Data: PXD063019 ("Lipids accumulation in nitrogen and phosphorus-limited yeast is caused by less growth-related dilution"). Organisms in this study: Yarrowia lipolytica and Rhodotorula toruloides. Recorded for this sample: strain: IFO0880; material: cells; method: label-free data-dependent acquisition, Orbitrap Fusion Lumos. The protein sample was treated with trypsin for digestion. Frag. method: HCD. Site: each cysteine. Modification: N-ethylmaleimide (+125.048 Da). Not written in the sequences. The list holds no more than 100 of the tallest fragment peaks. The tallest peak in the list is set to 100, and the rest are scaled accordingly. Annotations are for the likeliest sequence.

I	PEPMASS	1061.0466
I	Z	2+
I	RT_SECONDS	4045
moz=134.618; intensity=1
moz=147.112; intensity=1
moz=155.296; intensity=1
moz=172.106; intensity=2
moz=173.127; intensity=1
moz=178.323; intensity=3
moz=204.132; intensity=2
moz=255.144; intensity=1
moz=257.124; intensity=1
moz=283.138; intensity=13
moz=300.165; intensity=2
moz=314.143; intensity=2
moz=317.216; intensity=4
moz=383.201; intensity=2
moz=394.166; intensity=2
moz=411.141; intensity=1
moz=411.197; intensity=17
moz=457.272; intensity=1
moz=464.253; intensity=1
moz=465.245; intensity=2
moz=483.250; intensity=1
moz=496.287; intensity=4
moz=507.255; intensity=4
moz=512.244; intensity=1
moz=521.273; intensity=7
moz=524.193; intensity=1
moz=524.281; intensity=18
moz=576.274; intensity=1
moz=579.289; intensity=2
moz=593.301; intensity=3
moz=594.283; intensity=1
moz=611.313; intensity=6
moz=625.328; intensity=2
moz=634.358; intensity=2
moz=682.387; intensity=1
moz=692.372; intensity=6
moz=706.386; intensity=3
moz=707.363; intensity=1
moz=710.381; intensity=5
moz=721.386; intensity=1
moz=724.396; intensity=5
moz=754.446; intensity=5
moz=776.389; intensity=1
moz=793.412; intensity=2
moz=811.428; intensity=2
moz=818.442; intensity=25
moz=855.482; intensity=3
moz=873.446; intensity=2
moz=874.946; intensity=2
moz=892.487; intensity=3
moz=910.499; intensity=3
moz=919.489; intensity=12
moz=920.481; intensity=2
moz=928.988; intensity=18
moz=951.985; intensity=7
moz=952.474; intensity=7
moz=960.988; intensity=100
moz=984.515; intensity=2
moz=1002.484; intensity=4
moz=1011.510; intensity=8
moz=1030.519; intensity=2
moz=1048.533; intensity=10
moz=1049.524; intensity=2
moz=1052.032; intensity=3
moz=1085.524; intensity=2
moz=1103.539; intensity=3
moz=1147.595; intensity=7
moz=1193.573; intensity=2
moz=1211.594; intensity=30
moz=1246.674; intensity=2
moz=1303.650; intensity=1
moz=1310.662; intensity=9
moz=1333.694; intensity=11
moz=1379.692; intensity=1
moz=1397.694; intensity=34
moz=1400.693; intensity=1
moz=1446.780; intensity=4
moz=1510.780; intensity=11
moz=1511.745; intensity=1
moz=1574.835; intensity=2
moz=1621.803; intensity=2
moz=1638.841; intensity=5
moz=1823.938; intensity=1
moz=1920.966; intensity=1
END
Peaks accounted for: 147.11 y1 | 173.13 a2 | 204.13 y2 | 257.12 int(QQ) | 283.14 int(PGQ) | 314.14 int(GQQ) | 317.22 y3 | 411.20 int(PGQQ) | 464.25 y4 | 465.25 b5-H2O | 483.25 b5 | 521.27 y5 | 524.28 int(PGQQI) | 593.30 b6-H2O | 594.28 b6-NH3 | 611.31 b6 | 634.36 y6 | 706.39 b7-H2O | 707.36 b7-NH3 | 721.39 y7 | 724.40 b7 | 754.45 y8-CH4SO | 793.41 b8-H2O | 811.43 b8 | 818.44 y8 | 874.95 y16-H2O++ | 892.49 b9-H2O | 910.50 b9 | 919.49 y9 | 928.99 y18-CH4SO++ | 951.99 y18-H2O++ | 952.47 y18-NH3++ | 960.99 y18++ | 1011.51 y19++ | 1030.52 y10-H2O | 1048.53 y10 | 1052.03 prec-H2O++ | 1147.60 y11-CH4SO | 1193.57 y11-H2O | 1211.59 y11 | 1303.65 b12 | 1310.66 y12 | 1333.69 y13-CH4SO | 1379.69 y13-H2O | 1397.69 y13 | 1400.69 b13 | 1446.78 y14-CH4SO | 1510.78 y14 | 1574.84 y15-CH4SO | 1621.80 y15-NH3 | 1638.84 y15 | 1920.97 y18
Rank 1: VTPGQQISVYETPSLGM[Oxidation]LGK (confidence 99%)
Elemental formula: C93H153N23O31S; Calculated mass: 2120.0824 Da; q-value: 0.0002; Neutral mass: 2120.079 Da